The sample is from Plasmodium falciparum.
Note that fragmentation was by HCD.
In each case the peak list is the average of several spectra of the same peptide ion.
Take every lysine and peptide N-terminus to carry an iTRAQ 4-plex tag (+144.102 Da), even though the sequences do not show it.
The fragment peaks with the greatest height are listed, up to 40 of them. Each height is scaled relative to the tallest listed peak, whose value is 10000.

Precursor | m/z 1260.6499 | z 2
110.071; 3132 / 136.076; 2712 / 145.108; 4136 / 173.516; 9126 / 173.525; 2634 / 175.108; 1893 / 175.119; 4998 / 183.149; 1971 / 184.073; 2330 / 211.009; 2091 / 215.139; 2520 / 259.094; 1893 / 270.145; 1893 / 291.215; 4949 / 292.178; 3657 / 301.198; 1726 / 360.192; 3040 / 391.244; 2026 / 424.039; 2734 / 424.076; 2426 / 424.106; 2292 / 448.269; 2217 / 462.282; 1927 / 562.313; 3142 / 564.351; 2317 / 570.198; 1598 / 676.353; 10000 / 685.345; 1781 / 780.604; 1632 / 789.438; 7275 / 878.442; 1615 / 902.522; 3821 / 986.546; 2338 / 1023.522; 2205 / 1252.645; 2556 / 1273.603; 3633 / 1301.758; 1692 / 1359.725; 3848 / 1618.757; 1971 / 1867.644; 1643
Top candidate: FVGNNLLTMLSYSNEEYILR
Confidence: very high
Modifications: only the fixed ones
Theoretical neutral mass: 2519.2852 Da
Bonds covered: 11 of 19
Stretches of unproven order: T8-L10, S11-Y12, S13-E16, Y17-L19
Peak labels: 175.119 = y1+; 564.351 = y4+; 1023.522 = y8+; 1273.603 = y10+; 292.178 = b1+; 391.244 = b2+; 448.269 = b3+; 562.313 = b4+; 676.353 = b5+; 789.438 = b6+; 902.522 = b7+; 685.345 = y11-NH3++; 986.546 = b8-NH3+; 215.139 = internal LT; 259.094 = internal EE; 136.076 = Y immonium; 145.108 = tag ion